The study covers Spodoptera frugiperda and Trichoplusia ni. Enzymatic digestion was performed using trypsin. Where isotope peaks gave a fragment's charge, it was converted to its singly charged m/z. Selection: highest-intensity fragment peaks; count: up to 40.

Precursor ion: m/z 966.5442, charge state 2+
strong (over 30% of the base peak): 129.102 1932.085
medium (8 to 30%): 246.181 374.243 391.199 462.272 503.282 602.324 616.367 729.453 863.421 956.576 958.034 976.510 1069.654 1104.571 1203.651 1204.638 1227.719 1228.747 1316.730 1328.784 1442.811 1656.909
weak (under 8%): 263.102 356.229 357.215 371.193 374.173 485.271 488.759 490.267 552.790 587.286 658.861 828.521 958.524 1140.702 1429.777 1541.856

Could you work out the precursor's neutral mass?
1931.074 Da, calculated as (m/z − 1.00728) × 2.

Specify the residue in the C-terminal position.
K, that is, lysine.

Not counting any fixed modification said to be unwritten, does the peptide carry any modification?
None.

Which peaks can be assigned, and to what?
246.181 -> y2 +VK; 374.243 -> y3 +Q; 503.282 -> y4 +E; 616.367 -> y5 +I; 729.453 -> y6 +L; 828.521 -> y7 +V; 956.576 -> y8 +Q; 1069.654 -> y9 +I; 1140.702 -> y10 +A; 1227.719 -> y11 +S; 1328.784 -> y12 +T; 1442.811 -> y13 +N; 1656.909 -> y15 +DV; 391.199 -> b3 +KFD; 490.267 -> b4 +V; 863.421 -> b8; 976.510 -> b9 +I; 488.759 -> b9^2; 1104.571 -> b10 +Q; 552.790 -> b10^2; 1203.651 -> b11 +V; 602.324 -> b11^2; 1316.730 -> b12 +L; 658.861 -> b12^2; 129.102 -> y1-H2O; 356.229 -> y3-H2O; 357.215 -> y3-NH3; 485.271 -> y4-H2O; 374.173 -> b3-NH3; 587.286 -> b5-NH3; 462.272 -> a4; 958.034 -> prec-NH3^2; 1932.085 -> prec; 263.102 -> int. FD; 371.193 -> int. IEQ

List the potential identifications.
{"KFDVNTSAIQVLIEQVK": "99%"}

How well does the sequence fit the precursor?
m/z calculated: 966.5437. Resulting error: +0.6 ppm.